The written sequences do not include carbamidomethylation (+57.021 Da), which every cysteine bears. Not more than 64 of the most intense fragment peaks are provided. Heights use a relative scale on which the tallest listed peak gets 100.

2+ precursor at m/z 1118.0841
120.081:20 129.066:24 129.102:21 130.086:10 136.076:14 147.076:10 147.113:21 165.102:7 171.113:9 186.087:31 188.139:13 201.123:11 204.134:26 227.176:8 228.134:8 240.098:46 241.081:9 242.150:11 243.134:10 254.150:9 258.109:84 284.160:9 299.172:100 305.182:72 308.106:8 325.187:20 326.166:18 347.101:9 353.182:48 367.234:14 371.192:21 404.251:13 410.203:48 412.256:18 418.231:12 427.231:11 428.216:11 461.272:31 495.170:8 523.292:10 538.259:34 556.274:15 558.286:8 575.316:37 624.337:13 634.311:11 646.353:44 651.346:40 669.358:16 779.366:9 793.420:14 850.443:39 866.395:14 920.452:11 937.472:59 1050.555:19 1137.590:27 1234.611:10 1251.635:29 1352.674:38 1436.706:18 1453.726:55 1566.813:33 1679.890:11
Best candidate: EQIGQLLTTNSLSGFANGVTGK
Match confidence: high, 99%
Modified residues: none
Chemical formula: C96H159N27O34
Backbone bonds with an ion: 20 of 21
Fragment ions: immonium F (120.081) | y1-H2O (129.102) | y1-NH3 (130.086) | y1 (147.113) | internal IG (171.113) | internal GQ (186.087) | internal SL (201.123) | y2 (204.134) | internal LL (227.176) | b2-H2O (240.098) | b2-NH3 (241.081) | internal QI (242.150) | b2 (258.109) | internal QIG (299.172) | y3 (305.182) | b3-H2O (353.182) | b3 (371.192) | y4 (404.251) | b4-H2O (410.203) | internal IGQL (412.256) | internal QIGQ (427.231) | b4 (428.216) | y5 (461.272) | b5-H2O (538.259) | b5 (556.274) | y6-NH3 (558.286) | y6 (575.316) | y7 (646.353) | b6-H2O (651.346) | b6 (669.358) | y8 (793.420) | y9 (850.443) | y10-NH3 (920.452) | y10 (937.472) | y11 (1050.555) | y12 (1137.590) | y13-NH3 (1234.611) | y13 (1251.635) | y14 (1352.674) | y15-NH3 (1436.706) | y15 (1453.726) | y16 (1566.813) | y17 (1679.890)

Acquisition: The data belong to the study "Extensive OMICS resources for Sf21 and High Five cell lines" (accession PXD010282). The study's record names Spodoptera frugiperda and Trichoplusia ni. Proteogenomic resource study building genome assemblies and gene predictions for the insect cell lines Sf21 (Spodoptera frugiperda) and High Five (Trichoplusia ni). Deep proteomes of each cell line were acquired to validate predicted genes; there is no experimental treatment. Conditions of this sample: strain: Sf21; material: cells; extract: tryptic peptides, high pH reversed-phase prefractionated; method: MaxQuant Andromeda peak list, HCD FTMS. Proteins were subjected to digestion with trypsin. Fragments with a clear isotope pattern were recalculated as singly charged ions.